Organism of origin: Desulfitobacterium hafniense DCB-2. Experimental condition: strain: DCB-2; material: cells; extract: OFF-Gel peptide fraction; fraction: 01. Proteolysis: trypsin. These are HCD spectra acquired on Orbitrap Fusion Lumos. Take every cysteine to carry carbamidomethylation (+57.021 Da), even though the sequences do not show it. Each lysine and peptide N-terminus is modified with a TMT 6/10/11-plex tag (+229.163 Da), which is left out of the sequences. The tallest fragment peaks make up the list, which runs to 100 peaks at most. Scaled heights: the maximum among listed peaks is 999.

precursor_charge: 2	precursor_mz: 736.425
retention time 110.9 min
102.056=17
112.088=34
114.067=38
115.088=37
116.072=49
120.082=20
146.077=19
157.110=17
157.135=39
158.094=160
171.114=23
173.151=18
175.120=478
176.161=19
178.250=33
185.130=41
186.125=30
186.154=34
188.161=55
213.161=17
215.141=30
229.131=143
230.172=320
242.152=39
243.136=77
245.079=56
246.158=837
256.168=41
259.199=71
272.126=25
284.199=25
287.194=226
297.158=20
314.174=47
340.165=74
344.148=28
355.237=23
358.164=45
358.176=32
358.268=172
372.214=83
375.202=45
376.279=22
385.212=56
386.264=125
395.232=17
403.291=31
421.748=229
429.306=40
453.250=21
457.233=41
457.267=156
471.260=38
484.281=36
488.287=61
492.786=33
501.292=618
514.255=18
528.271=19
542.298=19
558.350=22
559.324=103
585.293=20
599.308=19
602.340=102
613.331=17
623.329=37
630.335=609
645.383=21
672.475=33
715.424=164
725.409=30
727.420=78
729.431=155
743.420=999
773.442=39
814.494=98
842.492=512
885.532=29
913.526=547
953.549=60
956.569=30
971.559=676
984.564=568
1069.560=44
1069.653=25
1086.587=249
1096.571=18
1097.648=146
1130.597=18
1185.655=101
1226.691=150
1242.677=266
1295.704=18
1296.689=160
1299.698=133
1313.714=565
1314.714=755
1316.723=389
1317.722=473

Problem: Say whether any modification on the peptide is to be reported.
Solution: No.

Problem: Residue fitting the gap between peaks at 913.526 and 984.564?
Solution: The distance between the peaks is 71.038, which fits the residue mass of alanine (A), 71.037.

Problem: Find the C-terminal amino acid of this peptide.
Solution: Arginine, written R.

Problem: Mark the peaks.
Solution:
y1: 175.120
y2: 246.158
y3: 375.202
y4: 488.287
y5: 559.324
y7: 729.431
y9: 971.559
y10: 1086.587
y11: 1185.655
b1: 287.194
b2: 386.264
b3: 501.292
b4: 630.335
b5: 743.420
b6: 842.492
b7: 913.526
b8: 984.564
b9: 1097.648
b10: 1226.691
y1-H2O: 157.110
y1-NH3: 158.094
y2-NH3: 229.131
y3-NH3: 358.176
y4-NH3: 471.260
y5-NH3: 542.298
y6-NH3: 613.331
y9-H2O: 953.549
y10-NH3: 1069.560
b5-H2O: 725.409
a1: 259.199
a2: 358.268
a4: 602.340
a5: 715.424
a6: 814.494
a7: 885.532
a8: 956.569
a9: 1069.653
precursor-H2O^2: 727.420
internal AL-CO: 157.135
internal VA: 171.114
internal AL: 185.130
internal LV: 213.161
internal EL-CO: 215.141
internal VAA: 242.152
internal EL: 243.136
internal DE: 245.079
internal AAL: 256.168
internal LVA: 284.199
internal ALE: 314.174
internal VDE: 344.148
internal LVAA: 355.237
internal DEL: 358.164
internal AALE: 385.212
internal VDEL: 457.233
E immonium: 102.056
R-NH3 immonium: 112.088
cleaved tag: 230.172

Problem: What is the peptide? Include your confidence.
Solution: GVDELVAALEAR (prob. 99%)